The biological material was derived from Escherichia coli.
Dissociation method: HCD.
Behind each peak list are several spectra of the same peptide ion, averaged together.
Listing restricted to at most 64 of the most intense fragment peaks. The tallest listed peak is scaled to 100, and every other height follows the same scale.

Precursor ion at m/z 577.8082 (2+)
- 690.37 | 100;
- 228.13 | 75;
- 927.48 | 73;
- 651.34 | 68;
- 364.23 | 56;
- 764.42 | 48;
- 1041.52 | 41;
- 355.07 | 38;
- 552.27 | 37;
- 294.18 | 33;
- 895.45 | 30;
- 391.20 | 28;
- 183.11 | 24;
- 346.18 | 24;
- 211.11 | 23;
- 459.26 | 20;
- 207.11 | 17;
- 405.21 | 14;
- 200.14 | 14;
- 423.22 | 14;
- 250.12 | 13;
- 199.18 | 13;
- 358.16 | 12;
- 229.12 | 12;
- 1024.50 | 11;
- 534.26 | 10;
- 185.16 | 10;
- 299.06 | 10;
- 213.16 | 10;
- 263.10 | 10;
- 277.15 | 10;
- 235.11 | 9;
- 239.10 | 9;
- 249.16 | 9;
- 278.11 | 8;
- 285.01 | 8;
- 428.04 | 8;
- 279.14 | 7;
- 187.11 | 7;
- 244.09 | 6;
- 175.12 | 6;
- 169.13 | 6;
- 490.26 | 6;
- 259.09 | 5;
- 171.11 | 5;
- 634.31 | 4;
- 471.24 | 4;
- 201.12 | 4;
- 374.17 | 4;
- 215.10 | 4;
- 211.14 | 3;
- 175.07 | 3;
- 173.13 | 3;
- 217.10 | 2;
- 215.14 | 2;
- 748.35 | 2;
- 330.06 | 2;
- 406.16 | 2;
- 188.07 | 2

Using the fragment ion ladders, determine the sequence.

A neutral mass of 1153.602 Da follows from the precursor at m/z 577.8082 with charge 2+.

y ladder (C-terminus first), start = water + proton (19.018):
y2 294.18: +275.16 = a gap, perhaps F + K
y3 423.22: +129.04 = E
y4 552.27: +129.05 = E
y5 651.34: +99.07 = V
y6 764.42: +113.08 = L/I
y7 927.48: +163.06 = Y
y8 1041.52: +114.04 = N
From: last y ion; to: whole peptide (MH+); difference: 113.09 = L/I

b ladder as read from the N-terminus, with a proton (1.007) as the base:
b2 228.13: +227.12 = a gap, perhaps A + R, or L/I + N, or Q + V
b3 391.20: +163.07 = Y

What the steps support is LNYLVEE[gap 275.16]; they leave the rest open. I and L are not distinguished.

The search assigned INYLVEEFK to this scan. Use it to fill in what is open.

275.16: FK, 275.163 by calculation
Total: 1153.602 Da calculated, 1153.602 Da from the precursor.

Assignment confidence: 0.99
Fragment annotation:
m/z 294.18: y2
m/z 423.22: y3
m/z 552.27: y4
m/z 651.34: y5
m/z 764.42: y6
m/z 927.48: y7
m/z 1041.52: y8
m/z 228.13: b2
m/z 391.20: b3
m/z 277.15: y2-NH3
m/z 405.21: y3-H2O
m/z 534.26: y4-H2O
m/z 634.31: y5-NH3
m/z 1024.50: y8-NH3
m/z 211.11: b2-NH3
m/z 374.17: b3-NH3
m/z 200.14: a2
m/z 185.16: int LV-CO
m/z 201.12: int VE-CO
m/z 213.16: int LV
m/z 229.12: int VE
m/z 250.12: int NY-CO
m/z 259.09: int EE
m/z 278.11: int NY
m/z 358.16: int VEE
m/z 406.16: int EEF
m/z 471.24: int LVEE
m/z 490.26: int NYLV